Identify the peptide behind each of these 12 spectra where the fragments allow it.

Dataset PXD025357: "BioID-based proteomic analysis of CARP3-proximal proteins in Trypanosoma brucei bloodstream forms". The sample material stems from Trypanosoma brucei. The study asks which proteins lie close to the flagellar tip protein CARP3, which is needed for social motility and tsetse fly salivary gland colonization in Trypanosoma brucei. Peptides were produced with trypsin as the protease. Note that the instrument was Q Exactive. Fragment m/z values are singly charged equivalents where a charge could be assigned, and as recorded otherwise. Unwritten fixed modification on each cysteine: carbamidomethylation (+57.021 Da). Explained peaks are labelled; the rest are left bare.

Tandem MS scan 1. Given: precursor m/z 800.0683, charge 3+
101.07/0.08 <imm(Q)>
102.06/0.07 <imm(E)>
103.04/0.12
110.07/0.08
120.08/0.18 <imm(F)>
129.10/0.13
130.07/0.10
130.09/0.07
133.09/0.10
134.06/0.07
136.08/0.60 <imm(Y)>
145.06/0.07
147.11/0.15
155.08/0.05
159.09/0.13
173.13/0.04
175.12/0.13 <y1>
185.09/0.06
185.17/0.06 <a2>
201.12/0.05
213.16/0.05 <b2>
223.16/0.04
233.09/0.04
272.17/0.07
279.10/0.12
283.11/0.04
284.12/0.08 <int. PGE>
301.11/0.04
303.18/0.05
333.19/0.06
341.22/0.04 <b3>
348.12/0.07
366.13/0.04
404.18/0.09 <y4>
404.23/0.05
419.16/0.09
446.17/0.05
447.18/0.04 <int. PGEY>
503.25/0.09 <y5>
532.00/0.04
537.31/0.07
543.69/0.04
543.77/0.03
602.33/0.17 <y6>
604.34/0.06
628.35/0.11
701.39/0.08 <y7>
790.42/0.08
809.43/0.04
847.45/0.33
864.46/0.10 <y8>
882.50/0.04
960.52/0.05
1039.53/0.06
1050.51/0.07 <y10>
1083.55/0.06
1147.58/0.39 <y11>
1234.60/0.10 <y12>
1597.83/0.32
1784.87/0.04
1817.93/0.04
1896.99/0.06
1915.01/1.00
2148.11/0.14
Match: VLQFESPTYVSPGEYVVVGGDR
Match confidence: confident, 99%

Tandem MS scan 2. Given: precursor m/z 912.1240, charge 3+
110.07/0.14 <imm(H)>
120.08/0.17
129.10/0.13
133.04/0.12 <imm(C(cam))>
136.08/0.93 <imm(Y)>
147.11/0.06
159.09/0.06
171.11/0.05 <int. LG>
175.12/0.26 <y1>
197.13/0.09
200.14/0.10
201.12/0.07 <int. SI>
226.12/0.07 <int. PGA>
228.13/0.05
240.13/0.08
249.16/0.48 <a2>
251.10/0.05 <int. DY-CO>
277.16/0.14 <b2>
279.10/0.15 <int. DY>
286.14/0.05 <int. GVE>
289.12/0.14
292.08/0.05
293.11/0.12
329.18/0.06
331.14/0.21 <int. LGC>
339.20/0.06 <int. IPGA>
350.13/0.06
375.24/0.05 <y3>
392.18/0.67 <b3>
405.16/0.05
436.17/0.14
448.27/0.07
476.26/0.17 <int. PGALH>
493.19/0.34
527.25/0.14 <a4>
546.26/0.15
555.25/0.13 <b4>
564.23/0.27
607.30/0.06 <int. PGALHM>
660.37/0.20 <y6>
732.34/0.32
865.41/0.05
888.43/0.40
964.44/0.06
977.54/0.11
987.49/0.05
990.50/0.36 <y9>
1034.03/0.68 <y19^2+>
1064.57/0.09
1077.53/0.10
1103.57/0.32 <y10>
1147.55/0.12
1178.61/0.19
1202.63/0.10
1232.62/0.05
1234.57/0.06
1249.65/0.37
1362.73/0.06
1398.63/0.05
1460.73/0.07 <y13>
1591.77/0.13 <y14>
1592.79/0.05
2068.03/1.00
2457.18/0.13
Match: YIDYIPGALHMEEVLGCLGVESIR
Match confidence: fairly confident, 90%

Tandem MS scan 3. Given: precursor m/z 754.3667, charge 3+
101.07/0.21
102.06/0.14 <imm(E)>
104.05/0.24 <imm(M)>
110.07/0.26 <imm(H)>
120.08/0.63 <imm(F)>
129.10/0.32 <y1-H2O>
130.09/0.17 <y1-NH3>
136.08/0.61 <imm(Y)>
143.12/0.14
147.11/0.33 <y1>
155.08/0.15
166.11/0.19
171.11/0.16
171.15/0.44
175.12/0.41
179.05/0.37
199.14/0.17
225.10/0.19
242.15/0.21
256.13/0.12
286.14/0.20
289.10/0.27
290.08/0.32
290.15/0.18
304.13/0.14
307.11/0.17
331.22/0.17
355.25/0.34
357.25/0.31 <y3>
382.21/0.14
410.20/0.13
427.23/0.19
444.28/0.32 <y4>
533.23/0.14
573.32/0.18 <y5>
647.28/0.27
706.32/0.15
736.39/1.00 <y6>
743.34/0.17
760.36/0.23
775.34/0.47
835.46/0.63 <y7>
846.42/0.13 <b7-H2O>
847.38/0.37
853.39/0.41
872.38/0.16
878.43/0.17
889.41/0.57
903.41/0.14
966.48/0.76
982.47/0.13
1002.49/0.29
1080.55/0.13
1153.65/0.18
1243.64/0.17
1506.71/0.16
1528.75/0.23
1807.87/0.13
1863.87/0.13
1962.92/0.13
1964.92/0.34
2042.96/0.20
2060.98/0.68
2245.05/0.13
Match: FTLTHYTATGDSMVYESPIK
Match confidence: fairly confident, 90%

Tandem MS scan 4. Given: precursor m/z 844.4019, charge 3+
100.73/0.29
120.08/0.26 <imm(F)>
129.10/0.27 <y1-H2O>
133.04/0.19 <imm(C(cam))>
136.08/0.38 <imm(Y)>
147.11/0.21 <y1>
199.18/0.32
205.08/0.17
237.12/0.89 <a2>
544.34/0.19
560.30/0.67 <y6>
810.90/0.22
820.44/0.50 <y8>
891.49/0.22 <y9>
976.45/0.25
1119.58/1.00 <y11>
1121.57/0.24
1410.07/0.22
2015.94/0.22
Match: TYADVANLSVMSCPMAFIVAADGK
Match confidence: tentative, 60%

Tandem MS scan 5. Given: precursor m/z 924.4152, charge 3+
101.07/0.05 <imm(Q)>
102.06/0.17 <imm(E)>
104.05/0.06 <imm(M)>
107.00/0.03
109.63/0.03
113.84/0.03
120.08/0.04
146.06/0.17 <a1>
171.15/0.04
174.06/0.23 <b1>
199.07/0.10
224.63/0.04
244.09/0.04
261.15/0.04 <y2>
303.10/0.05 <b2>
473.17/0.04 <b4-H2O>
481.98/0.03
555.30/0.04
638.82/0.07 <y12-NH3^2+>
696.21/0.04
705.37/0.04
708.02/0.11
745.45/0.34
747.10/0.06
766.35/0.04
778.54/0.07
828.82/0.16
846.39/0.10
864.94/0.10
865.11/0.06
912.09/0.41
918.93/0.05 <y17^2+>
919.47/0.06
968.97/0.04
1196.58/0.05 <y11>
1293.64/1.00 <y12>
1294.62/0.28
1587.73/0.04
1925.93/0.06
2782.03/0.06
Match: [+42.0106]-MESTDTEVTAQENPPTADVTHVDNK
Match confidence: fairly confident, 90%

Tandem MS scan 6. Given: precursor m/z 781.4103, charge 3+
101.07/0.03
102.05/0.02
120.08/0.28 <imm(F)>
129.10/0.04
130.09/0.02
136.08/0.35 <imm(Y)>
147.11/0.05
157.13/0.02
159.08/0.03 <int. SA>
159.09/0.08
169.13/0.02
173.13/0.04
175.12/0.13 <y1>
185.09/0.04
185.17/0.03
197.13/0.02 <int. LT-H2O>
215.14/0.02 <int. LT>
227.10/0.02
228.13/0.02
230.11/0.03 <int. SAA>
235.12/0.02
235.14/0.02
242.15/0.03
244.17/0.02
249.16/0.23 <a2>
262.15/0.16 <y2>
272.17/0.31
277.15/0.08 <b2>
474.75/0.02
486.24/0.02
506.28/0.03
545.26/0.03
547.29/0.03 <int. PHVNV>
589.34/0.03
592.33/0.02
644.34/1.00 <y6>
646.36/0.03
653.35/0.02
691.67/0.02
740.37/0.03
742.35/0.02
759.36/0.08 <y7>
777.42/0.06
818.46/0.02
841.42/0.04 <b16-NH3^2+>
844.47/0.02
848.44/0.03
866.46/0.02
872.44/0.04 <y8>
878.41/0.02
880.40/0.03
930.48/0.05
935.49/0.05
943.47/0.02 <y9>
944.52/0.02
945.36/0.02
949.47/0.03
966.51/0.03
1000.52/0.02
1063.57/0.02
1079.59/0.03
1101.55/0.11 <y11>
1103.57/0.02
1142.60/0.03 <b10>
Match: YLTAFPHVNVVSAALDPGLDSR
Match confidence: fairly confident, 90%

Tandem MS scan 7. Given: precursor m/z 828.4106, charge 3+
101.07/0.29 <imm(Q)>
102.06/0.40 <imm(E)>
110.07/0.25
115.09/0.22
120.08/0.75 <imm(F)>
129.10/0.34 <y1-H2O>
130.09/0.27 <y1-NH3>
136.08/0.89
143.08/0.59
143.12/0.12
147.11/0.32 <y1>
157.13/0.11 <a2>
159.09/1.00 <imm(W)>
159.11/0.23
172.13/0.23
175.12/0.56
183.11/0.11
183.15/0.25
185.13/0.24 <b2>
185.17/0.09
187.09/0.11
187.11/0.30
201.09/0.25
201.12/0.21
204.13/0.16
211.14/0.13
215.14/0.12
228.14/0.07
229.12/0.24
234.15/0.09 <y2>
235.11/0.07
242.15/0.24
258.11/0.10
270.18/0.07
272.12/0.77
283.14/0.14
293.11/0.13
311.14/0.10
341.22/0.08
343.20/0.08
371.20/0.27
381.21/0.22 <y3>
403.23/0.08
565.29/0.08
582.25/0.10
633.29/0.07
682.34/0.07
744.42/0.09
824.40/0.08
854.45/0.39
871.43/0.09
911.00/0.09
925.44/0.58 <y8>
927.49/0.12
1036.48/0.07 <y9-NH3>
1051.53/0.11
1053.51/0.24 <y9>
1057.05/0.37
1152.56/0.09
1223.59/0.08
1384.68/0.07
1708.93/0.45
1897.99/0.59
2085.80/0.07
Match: ALWLGDSFLQEGIQGNMLEFSK
Match confidence: fairly confident, 90%

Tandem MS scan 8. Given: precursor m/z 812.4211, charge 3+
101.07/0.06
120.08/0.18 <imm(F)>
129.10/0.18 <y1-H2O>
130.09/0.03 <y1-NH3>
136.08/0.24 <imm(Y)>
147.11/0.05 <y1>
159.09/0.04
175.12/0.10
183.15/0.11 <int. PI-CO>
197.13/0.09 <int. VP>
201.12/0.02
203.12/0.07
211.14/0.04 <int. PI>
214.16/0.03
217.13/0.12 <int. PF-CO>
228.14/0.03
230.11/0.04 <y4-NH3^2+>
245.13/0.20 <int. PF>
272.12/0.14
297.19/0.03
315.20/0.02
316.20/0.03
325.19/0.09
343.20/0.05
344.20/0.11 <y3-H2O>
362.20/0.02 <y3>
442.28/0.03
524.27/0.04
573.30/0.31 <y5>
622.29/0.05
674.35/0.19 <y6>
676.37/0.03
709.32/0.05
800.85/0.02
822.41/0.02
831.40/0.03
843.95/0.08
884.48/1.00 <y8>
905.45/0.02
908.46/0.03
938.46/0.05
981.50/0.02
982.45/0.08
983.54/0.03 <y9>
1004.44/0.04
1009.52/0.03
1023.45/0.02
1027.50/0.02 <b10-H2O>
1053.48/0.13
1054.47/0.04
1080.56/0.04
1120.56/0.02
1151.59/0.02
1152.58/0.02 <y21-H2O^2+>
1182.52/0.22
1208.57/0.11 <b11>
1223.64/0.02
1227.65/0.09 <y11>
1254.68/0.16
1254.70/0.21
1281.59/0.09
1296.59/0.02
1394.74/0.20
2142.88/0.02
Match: IKDNSGSEITYPFVPITPNNTK
Match confidence: fairly confident, 90%

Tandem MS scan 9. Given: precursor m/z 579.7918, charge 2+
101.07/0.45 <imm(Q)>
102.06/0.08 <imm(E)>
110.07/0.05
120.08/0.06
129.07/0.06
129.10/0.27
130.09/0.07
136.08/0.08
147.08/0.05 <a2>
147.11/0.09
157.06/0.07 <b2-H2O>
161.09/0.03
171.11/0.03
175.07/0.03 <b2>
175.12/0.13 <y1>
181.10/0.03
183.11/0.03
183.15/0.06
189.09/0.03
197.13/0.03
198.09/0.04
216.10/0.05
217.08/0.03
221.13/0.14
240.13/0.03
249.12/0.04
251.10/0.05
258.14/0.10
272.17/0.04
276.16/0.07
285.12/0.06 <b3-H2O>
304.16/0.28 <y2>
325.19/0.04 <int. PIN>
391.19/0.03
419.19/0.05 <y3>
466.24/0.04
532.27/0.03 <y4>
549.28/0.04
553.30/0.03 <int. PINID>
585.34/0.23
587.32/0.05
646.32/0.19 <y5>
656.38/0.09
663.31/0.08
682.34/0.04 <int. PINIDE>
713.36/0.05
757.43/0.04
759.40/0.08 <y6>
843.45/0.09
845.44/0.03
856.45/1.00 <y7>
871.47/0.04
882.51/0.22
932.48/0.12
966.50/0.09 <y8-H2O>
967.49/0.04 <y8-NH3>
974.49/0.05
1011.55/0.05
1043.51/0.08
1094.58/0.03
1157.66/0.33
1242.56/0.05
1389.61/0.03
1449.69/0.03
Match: SSQPINIDER
Match confidence: confident, 99%

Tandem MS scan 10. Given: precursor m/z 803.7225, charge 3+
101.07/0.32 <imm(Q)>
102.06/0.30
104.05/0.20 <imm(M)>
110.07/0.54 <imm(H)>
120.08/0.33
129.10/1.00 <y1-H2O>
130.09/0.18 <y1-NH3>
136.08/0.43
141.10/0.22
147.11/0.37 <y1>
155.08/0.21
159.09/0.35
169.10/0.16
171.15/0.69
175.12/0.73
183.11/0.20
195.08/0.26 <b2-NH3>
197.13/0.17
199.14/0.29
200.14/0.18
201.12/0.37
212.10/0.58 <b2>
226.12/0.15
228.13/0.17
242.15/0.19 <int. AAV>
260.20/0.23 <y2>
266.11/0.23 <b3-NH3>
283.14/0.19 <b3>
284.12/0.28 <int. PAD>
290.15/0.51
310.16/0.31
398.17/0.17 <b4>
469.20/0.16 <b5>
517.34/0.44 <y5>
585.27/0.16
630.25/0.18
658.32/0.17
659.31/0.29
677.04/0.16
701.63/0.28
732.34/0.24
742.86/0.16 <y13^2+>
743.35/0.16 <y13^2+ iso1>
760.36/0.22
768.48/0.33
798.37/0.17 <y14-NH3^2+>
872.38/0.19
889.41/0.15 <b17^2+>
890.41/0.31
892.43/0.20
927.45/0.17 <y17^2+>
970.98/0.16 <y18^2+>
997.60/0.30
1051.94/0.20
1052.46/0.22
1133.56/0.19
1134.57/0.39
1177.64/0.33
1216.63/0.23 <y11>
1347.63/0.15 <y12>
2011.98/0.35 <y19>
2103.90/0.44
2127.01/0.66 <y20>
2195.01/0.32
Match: NPADASAAVQHMNDQNIDGSILK
Match confidence: confident, 99%

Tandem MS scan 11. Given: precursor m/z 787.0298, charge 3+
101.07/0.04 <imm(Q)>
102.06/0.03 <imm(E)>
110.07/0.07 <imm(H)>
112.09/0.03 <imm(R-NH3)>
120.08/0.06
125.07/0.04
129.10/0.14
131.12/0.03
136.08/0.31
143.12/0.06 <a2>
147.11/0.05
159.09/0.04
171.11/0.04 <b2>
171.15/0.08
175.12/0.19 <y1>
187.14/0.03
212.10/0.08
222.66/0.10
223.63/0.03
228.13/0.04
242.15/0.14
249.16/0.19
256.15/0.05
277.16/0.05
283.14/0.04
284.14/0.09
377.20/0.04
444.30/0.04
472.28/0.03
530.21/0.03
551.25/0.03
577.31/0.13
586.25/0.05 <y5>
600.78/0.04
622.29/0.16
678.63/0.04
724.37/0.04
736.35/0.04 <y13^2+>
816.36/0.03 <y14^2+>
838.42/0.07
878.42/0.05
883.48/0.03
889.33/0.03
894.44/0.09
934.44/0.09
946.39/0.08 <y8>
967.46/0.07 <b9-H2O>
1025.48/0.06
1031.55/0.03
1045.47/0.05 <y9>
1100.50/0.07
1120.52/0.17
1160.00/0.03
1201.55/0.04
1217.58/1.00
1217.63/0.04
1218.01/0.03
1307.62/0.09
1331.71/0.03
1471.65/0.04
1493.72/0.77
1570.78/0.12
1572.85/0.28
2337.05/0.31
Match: GLVQGCLCPETVVTCVGGHCR
Match confidence: fairly confident, 90%

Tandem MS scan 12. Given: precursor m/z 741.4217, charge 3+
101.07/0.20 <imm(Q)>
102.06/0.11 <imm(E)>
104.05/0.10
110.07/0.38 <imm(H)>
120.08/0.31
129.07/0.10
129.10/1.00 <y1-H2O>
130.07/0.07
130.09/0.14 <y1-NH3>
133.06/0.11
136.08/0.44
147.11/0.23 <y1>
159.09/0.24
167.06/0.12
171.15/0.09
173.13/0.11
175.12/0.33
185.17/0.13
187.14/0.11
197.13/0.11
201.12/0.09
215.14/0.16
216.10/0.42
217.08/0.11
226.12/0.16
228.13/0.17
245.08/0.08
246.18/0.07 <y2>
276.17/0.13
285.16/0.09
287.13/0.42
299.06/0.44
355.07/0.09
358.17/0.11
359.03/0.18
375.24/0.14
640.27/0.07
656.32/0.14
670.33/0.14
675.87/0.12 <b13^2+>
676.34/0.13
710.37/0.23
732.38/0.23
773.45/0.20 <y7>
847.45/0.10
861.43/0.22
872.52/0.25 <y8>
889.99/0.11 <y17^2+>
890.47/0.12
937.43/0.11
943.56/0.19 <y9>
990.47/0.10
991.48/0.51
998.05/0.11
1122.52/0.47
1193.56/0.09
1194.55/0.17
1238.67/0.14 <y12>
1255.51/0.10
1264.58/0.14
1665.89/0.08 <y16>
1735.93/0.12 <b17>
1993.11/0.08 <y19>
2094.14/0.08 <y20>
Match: KTTILENAIASHAVSAQLQVK
Match confidence: confident, 99%